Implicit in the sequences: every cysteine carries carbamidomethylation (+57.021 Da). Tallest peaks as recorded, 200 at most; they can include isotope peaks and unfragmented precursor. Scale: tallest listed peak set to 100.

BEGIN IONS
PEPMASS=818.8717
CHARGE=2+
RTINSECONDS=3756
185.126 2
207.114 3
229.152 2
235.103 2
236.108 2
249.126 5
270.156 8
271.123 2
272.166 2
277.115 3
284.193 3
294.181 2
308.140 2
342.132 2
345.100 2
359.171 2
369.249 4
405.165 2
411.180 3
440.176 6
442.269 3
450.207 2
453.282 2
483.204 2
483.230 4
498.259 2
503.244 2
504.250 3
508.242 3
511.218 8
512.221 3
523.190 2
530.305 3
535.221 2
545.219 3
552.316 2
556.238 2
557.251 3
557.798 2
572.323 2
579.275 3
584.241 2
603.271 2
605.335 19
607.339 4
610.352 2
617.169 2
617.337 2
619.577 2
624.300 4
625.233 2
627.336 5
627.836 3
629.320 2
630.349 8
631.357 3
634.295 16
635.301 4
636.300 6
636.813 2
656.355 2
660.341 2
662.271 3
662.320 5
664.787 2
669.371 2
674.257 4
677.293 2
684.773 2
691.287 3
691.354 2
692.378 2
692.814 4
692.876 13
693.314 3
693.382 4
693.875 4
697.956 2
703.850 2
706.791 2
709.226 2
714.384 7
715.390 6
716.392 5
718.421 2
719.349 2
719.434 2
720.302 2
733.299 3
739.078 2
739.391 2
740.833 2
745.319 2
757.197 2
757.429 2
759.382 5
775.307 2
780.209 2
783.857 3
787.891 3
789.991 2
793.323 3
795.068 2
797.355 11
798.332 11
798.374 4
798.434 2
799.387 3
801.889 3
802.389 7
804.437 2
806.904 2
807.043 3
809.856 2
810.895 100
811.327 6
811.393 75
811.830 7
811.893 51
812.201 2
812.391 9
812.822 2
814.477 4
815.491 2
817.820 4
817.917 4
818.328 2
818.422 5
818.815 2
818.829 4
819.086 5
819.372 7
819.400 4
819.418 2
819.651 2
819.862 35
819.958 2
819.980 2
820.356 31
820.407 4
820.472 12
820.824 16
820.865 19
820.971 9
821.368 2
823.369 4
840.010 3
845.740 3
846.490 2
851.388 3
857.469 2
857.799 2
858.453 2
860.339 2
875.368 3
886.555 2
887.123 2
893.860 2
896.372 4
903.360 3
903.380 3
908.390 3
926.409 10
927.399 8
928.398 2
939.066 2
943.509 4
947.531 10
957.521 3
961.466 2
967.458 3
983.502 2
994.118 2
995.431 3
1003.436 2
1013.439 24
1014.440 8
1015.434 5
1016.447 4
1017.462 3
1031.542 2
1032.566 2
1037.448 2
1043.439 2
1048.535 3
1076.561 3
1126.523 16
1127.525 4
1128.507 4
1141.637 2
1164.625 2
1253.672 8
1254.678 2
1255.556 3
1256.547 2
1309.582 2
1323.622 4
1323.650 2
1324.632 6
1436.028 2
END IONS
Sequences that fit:
  AYFELSEYMQAER - 0.99
Molecular formula: C73H105N17O24S | Calculated mass: 1635.7239 Da | Precursor mass error: +3.0 ppm | Protein: Cell division cycle protein 27 homolog (CDC27, P30260) | Protein positions: 508-520 | Taxon: Homo sapiens | Measured neutral mass: 1635.729 Da | Order taken from the database: A1-Y2, M9-R13
Assignments: [(634.30, "y(5)"), (797.36, "y(6)"), (926.41, "y(7)"), (1013.44, "y(8)"), (1126.52, "y(9)"), (1255.56, "y(10)"), (235.10, "b(2)"), (511.22, "b(4)"), (624.30, "b(5)"), (1003.44, "b(8)"), (908.39, "y(7)-H2O"), (995.43, "y(8)-H2O"), (692.81, "y(11)-H2O^2"), (207.11, "a(2)"), (809.86, "precursor-H2O^2"), (512.22, "b(4)+i"), (635.30, "y(5)+i"), (693.31, "y(11)-H2O^2+i"), (1014.44, "y(8)+i"), (1127.53, "y(9)+i")]

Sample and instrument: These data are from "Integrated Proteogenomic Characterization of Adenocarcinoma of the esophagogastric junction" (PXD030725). Sampled organism(s): Homo sapiens. Recorded for this sample: material: esophagogastric junction tissue. Peptides were produced with trypsin as the protease. Instrument | autoflex.